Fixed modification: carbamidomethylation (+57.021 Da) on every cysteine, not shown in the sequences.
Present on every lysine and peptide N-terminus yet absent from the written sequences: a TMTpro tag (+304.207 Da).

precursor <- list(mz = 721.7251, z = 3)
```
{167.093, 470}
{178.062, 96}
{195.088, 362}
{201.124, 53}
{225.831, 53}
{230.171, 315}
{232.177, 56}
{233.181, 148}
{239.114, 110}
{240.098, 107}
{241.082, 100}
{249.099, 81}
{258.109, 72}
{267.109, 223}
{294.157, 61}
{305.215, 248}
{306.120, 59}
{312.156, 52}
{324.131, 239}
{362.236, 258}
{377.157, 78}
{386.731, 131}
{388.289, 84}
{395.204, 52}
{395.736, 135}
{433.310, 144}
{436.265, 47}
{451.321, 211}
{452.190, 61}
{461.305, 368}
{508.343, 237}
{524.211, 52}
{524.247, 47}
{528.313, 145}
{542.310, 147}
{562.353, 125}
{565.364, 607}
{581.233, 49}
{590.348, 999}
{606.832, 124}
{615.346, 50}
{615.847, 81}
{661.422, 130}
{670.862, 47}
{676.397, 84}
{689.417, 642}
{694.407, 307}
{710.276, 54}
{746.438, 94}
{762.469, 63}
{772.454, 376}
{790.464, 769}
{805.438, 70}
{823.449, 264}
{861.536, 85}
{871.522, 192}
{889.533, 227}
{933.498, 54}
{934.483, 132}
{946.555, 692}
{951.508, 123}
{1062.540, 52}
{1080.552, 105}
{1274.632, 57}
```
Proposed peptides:
- GVEVTVGHEQEEGGK, probability 99%
Calculated mass: 2162.1465 Da
Precursor error: +3.2 ppm
Intensity explained: 85%
Bonds covered: 14 of 14
Observed mass: 2162.153 Da
Peak annotations:
167.093: internal-GH-CO
195.088: internal-GH
201.124: internal-VT
239.114: internal-HE-CO
240.098: internal-EQ-H2O
249.099: internal-HE-H2O
258.109: internal-EQ
267.109: internal-HE
294.157: internal-VGH
305.215: tag ion
306.120: internal-GHE-H2O
324.131: internal-GHE
362.236: b1
395.204: internal-TVGH
433.310: a2
451.321: y1
452.190: internal-GHEQ
461.305: b2
508.343: y2
524.211: internal-HEQE
542.310: b8^2
562.353: a3
565.364: y3
590.348: b3
606.832: b9^2
661.422: a4
670.862: b10^2
676.397: y4-H2O
689.417: b4
694.407: y4
762.469: a5
772.454: b5-H2O
790.464: b5
805.438: y5-H2O
823.449: y5
861.536: a6
871.522: b6-H2O
889.533: b6
933.498: y6-H2O
934.483: y6-NH3
946.555: b7
951.508: y6
1062.540: y7-H2O
1080.552: y7
1274.632: y9

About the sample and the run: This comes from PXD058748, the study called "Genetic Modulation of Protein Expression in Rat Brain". Sample from Rattus norvegicus. The sample: material: whole brain. Digestion enzyme: trypsin. MS instrument: Orbitrap Fusion | fragmentation: HCD.